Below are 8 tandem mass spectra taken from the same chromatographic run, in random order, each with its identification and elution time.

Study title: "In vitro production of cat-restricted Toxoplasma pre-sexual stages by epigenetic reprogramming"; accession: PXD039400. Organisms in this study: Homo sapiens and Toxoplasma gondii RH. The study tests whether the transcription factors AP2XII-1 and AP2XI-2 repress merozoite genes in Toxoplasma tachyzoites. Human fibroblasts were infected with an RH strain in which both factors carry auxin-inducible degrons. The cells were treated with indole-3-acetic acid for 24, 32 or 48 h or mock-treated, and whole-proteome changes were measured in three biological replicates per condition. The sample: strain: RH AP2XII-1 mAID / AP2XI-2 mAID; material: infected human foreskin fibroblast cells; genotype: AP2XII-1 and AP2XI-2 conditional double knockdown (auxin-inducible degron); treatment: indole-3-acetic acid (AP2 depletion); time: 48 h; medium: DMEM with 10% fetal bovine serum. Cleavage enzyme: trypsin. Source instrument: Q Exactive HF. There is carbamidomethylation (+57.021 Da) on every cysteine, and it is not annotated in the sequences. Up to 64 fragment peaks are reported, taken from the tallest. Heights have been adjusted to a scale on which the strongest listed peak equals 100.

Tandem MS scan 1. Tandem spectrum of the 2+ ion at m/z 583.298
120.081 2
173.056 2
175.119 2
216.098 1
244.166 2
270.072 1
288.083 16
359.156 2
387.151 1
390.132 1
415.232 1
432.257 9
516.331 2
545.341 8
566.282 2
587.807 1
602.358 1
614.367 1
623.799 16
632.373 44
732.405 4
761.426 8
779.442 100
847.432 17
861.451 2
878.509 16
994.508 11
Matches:
1. DGDVFSLGSLR	99%
Annotated peaks: imm F = 120.081; b2 = 173.056; y1 = 175.119; b3-H2O = 270.072; b3 = 288.083; a4 = 359.156; b4 = 387.151; y4-NH3 = 415.232; y4 = 432.257; y5 = 545.341; y6-H2O = 614.367; y6 = 632.373; y7-H2O = 761.426; y7 = 779.442; y8 = 878.509
Elution time: 146.2 minutes

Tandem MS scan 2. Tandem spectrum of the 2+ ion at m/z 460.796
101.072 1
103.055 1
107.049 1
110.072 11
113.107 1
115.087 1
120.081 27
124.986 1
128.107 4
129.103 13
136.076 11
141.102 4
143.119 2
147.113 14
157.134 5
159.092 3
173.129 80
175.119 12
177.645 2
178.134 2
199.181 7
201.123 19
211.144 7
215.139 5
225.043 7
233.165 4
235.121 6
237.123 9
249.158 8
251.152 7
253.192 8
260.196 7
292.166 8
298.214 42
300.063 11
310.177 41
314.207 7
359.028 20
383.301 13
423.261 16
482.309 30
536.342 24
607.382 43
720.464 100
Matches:
1. SILALLYK	99%
Annotated peaks: y1-H2O = 129.103; imm Y = 136.076; y1 = 147.113; a2 = 173.129; b2 = 201.123; y2-H2O = 292.166; int. ILA = 298.214; y2 = 310.177; b3 = 314.207; y3 = 423.261; y4 = 536.342; y5 = 607.382; y6 = 720.464
Elution time: 199.4 minutes

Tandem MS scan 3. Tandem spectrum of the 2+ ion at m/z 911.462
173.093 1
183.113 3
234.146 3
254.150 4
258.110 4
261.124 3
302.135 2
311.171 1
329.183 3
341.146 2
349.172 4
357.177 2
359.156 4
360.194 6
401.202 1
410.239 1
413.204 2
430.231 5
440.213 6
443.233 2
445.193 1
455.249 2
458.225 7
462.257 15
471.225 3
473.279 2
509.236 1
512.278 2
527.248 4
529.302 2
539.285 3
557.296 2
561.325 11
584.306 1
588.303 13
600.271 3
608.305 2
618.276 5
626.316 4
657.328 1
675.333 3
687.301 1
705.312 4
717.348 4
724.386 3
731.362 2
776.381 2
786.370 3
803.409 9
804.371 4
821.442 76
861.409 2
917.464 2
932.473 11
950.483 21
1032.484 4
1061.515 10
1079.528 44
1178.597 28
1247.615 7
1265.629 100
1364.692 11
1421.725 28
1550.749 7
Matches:
1. VTAEGVSVEEPYVLDSK	99%
Annotated peaks: int. TA = 173.093; b2-H2O = 183.113; y2 = 234.146; b3-H2O = 254.150; int. AEG = 258.110; int. PY = 261.124; int. TAE = 302.135; y3 = 349.172; int. AEGV = 357.177; int. TAEG = 359.156; int. PYV = 360.194; b4 = 401.202; a5 = 430.231; b5-H2O = 440.213; int. SVEE = 445.193; b5 = 458.225; y4 = 462.257; int. PYVL = 473.279; a6 = 529.302; b6-H2O = 539.285; b6 = 557.296; y5 = 561.325; int. PYVLD = 588.303; b7-H2O = 626.316; int. PYVLDS = 675.333; y6 = 724.386; y7 = 821.442; y8-H2O = 932.473; y8 = 950.483; y9-H2O = 1061.515; y9 = 1079.528; y10 = 1178.597; y11-H2O = 1247.615; y11 = 1265.629; y12 = 1364.692; y13 = 1421.725; y14 = 1550.749
Elution time: 107.1 minutes

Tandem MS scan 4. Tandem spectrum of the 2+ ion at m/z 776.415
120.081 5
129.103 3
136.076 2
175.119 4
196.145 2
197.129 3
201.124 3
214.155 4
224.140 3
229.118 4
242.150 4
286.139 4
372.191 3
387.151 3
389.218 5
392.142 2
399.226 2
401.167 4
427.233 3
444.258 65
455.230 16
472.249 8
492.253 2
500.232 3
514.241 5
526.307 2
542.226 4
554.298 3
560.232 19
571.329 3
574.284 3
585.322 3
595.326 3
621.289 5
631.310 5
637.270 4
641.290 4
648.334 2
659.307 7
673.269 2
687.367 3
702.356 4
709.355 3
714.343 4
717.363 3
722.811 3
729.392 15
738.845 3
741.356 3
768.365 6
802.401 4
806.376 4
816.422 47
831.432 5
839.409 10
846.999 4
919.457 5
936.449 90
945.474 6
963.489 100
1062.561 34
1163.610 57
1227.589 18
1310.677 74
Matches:
1. QLFTVFSGIDPTAR	99%
Annotated peaks: imm F = 120.081; y1 = 175.119; int. TV = 201.124; a2 = 214.155; b2-H2O = 224.140; int. ID = 229.118; b2 = 242.150; int. GID = 286.139; b3-NH3 = 372.191; b3 = 389.218; y4-NH3 = 427.233; y4 = 444.258; b5-H2O = 571.329; y7 = 729.392; y8 = 816.422; y9-H2O = 945.474; y9 = 963.489; y10 = 1062.561; y11 = 1163.610; y12 = 1310.677
Elution time: 213.4 minutes

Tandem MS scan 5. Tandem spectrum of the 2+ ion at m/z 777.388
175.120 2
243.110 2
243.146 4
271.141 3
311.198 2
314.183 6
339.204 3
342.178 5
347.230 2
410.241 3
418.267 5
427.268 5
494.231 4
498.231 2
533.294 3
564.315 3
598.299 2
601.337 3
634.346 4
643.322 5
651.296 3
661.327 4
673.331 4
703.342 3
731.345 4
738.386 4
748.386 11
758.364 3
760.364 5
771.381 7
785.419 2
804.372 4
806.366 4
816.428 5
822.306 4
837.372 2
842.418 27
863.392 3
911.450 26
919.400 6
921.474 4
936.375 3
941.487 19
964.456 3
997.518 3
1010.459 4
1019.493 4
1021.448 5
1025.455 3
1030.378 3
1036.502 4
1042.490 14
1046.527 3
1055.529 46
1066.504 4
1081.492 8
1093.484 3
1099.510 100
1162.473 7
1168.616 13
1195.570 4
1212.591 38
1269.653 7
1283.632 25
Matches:
1. GGGVALGMYNTDASIK	99%
Annotated peaks: a4 = 243.146; b4 = 271.141; a5 = 314.183; b5 = 342.178; y3 = 347.230; y4 = 418.267; y5 = 533.294; y6 = 634.346; b8 = 643.322; y7 = 748.386; y8 = 911.450; y9-NH3 = 1025.455; y9 = 1042.490; y10-H2O = 1081.492; y10 = 1099.510; y11-NH3 = 1195.570; y11 = 1212.591; y12 = 1283.632
Elution time: 89.7 minutes

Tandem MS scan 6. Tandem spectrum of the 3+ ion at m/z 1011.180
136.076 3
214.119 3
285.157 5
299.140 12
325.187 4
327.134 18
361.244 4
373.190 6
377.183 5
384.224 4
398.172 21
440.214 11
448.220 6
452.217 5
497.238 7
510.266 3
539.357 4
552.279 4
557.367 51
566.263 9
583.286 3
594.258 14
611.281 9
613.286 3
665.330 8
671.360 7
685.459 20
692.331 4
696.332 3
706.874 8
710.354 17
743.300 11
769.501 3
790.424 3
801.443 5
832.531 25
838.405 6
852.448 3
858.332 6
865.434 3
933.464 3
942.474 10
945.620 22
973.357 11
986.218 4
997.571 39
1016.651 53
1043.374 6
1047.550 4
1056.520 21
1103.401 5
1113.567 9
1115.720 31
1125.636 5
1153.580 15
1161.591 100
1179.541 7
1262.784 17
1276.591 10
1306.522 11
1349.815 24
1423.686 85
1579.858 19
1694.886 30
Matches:
1. YYAVNVPLNDGMDDDSFVALFKPVITK	99%
Annotated peaks: imm Y = 136.076; int. VN = 214.119; int. AVN = 285.157; a2 = 299.140; int. PLN = 325.187; b2 = 327.134; y3 = 361.244; int. AVNV = 384.224; b3 = 398.172; int. PLND = 440.214; int. YAVN = 448.220; b4 = 497.238; y5-H2O = 539.357; y5 = 557.367; a5 = 583.286; b5-NH3 = 594.258; b5 = 611.281; y6 = 685.459; b6-H2O = 692.331; b6 = 710.354; y7 = 832.531; y17-NH3(2+) = 933.464; y8 = 945.620; y9 = 1016.651; y19(2+) = 1056.520; y10 = 1115.720; y21(2+) = 1161.591; y11 = 1262.784; y12 = 1349.815; y14 = 1579.858; y15 = 1694.886
Elution time: 313.6 minutes

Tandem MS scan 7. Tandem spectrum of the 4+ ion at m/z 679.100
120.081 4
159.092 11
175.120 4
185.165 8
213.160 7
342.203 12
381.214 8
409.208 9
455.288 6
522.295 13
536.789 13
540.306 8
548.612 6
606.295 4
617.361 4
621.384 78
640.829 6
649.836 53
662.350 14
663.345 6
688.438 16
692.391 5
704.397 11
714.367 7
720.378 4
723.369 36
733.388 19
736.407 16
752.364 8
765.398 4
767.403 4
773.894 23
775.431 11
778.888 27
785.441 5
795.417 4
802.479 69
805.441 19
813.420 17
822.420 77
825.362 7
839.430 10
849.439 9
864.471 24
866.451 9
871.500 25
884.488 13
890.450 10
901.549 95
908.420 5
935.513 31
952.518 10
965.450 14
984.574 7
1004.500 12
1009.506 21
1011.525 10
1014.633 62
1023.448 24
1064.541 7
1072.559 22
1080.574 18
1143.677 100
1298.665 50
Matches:
1. EPSLIVSSAWPTFPEHAQDPVLHR	99%
Annotated peaks: imm F = 120.081; imm W = 159.092; y1 = 175.120; b4-H2O = 409.208; b5-H2O = 522.295; y9(2+) = 536.789; b5 = 540.306; y14(3+) = 548.612; y5 = 621.384; y11-H2O(2+) = 640.829; y11(2+) = 649.836; y12-H2O(2+) = 714.367; y12(2+) = 723.369; y6 = 736.407; y13(2+) = 773.894; b8-H2O = 795.417; y14(2+) = 822.420; y7 = 864.471; b9-H2O = 866.451; b9 = 884.488; y8 = 935.513; y9 = 1072.559; y11 = 1298.665
Probable second peptide in the scan: VLEIVNSSLLLR, charge 2, m/z 678.42; its peaks: b2 = 213.160; b3 = 342.203; b4 = 455.288; y6 = 688.438; y7 = 802.479; y8 = 901.549; y9 = 1014.633; y10 = 1143.677
Elution time: 205.8 minutes

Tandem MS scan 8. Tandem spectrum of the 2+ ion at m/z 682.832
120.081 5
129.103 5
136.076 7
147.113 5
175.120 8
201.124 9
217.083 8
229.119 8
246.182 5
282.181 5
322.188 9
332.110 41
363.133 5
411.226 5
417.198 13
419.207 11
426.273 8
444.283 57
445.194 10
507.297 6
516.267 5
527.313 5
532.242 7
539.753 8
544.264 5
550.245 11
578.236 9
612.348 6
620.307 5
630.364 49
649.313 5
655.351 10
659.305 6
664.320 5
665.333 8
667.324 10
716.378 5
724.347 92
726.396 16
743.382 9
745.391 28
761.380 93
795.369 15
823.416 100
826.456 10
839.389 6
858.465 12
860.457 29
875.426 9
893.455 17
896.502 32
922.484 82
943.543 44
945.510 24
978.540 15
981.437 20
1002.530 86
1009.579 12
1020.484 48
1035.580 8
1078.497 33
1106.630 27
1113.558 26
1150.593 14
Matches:
1. M(ox)SQGSLDWPTVK	99%
Annotated peaks: y1-H2O = 129.103; y1 = 147.113; y2 = 246.182; b3 = 363.133; y4-H2O = 426.273; y4 = 444.283; y5-H2O = 612.348; y5 = 630.364; y6 = 745.391; y7 = 858.465; y8 = 945.510; y9 = 1002.530; y10-NH3 = 1113.558
Elution time: 86.8 minutes